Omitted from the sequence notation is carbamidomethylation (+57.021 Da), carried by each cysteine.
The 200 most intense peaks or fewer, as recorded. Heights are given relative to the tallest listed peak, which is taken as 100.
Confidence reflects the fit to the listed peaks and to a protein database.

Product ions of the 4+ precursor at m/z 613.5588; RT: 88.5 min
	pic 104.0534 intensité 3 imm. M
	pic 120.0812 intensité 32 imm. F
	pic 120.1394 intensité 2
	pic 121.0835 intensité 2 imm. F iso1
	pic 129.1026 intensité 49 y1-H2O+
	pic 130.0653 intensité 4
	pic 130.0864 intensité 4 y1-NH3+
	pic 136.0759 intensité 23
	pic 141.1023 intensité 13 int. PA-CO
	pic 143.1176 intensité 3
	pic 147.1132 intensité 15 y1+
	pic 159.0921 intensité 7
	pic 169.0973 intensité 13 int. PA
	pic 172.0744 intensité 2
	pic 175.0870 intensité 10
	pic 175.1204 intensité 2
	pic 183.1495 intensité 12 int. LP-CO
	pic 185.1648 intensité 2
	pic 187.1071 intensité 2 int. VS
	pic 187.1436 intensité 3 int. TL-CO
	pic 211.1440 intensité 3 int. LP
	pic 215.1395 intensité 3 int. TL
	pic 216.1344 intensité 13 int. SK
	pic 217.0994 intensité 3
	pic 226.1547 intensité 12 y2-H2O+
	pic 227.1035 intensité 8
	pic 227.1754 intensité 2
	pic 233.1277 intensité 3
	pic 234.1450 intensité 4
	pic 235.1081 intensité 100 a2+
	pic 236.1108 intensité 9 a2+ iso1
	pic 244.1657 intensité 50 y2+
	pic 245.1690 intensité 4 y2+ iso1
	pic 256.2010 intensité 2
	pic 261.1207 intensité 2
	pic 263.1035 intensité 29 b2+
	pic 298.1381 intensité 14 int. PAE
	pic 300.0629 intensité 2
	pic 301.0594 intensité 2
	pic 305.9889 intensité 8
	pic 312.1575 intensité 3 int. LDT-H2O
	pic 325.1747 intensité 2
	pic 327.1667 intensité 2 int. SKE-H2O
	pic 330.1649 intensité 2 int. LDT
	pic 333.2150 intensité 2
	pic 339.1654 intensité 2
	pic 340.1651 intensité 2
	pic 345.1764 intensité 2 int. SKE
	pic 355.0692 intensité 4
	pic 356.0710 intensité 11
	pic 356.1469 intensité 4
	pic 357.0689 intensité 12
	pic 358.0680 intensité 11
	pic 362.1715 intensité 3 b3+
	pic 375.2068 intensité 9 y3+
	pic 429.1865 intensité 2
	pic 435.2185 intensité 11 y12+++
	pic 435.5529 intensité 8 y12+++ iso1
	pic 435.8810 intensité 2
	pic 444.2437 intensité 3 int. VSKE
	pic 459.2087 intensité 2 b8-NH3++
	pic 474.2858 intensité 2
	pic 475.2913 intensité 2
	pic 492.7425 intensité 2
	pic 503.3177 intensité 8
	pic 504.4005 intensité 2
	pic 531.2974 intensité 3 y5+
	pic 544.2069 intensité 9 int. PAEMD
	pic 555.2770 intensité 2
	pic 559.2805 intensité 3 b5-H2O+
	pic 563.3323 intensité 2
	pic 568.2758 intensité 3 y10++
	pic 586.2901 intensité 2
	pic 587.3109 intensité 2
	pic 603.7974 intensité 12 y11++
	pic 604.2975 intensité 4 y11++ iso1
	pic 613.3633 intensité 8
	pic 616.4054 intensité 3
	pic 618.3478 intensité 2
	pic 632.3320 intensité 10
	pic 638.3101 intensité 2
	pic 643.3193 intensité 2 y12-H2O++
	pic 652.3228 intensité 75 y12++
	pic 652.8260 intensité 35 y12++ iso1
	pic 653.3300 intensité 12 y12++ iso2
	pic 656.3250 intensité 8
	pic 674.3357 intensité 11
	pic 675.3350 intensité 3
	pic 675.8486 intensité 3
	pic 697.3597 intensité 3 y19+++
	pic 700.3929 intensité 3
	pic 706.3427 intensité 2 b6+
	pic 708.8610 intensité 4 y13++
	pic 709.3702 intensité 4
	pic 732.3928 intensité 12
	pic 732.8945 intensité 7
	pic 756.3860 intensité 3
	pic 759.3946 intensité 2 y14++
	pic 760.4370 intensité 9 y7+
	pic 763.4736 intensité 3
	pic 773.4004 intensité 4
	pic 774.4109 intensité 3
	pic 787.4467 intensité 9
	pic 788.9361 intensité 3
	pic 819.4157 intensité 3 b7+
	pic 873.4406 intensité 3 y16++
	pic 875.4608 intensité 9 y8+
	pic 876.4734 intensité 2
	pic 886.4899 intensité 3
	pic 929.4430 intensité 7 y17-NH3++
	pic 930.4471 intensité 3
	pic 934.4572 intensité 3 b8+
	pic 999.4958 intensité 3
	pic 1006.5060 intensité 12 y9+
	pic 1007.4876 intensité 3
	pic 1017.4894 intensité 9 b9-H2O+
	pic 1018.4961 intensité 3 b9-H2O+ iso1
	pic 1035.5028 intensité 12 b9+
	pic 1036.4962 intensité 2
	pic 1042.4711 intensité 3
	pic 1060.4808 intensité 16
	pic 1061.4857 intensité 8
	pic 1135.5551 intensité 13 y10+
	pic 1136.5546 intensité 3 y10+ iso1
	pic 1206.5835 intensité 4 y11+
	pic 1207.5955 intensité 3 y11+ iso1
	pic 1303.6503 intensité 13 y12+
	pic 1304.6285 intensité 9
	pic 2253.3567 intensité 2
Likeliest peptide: DFVSKELDTLPAEMDKTGVMPK 99%
Chemical formula: C107H175N25O36S2; Theoretical neutral mass: 2450.2073 Da; Share of listed intensity explained: 69%; Cleavages seen: 16 of 21; Organism: Clostridioides difficile; Precursor neutral mass: 2450.206 Da; Order not fixed by the main ion series: D1-F2, S4-E6, K16-T17, G18-V19

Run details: The sample analysed here came from Clostridioides difficile 630. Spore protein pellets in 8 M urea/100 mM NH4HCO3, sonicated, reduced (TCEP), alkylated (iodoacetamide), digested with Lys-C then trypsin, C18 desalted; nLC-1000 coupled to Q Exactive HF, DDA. The protein sample was treated with trypsin for digestion. Run on Q Exactive HF, fragmented with HCD.